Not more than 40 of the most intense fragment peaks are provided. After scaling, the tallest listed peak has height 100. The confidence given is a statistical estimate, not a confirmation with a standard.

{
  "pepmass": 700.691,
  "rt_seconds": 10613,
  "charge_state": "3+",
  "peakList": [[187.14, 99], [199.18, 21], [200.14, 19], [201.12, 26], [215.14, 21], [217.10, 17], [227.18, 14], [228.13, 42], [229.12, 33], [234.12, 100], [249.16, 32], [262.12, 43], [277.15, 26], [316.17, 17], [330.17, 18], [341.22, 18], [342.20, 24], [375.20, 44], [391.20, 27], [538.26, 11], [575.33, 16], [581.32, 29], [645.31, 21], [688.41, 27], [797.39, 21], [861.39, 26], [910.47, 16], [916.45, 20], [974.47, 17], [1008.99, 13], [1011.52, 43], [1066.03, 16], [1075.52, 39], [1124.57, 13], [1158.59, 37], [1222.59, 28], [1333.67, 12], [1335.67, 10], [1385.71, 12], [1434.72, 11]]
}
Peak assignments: a_2+ at 234.12 | b_2+ at 262.12 | internal-LNL at 341.22 | b_3+ at 375.20 | internal-YLN at 391.20 | b_4+ at 538.26 | y_5-CH4SO+ at 581.32 | y_5+ at 645.31 | y_7-CH4SO+ at 797.39 | y_7+ at 861.39 | y_8-CH4SO+ at 910.47 | y_8+ at 974.47 | y_9-CH4SO+ at 1011.52 | y_9+ at 1075.52 | y_10-CH4SO+ at 1158.59 | y_10+ at 1222.59 | y_11+ at 1335.67 | y_12-CH4SO+ at 1385.71
Best candidate: NFLYLNLFTLTDHM(+15.99)VSR [99%]
PTMs: oxidation on M14 | Formula: C96H146N24O27S | Intensity explained: 50% | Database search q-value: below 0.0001 | Protein match: Oxidoreductase, short-chain dehydrogenase/reductase family (CT1774, Q8KBL2) | Residues: 109-125 | Observed mass: 2099.051 Da | Order not fixed by the main ion series: N1-F2, L5-N6, T11-D12, H13-R17
Probable second peptide in the scan: TIDLLILNAPYHTAHSFSDLPVGFR (4+, m/z 700.12): b_2+ at 215.14 | b_3+ at 330.17 | y_5+ at 575.33 | y_6+ at 688.41 | y_10+ at 1124.57

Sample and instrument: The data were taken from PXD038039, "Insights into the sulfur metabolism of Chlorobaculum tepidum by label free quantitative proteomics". Taxon: Chlorobaculum tepidum TLS. The digestion used trypsin. Spectra were acquired by HCD fragmentation.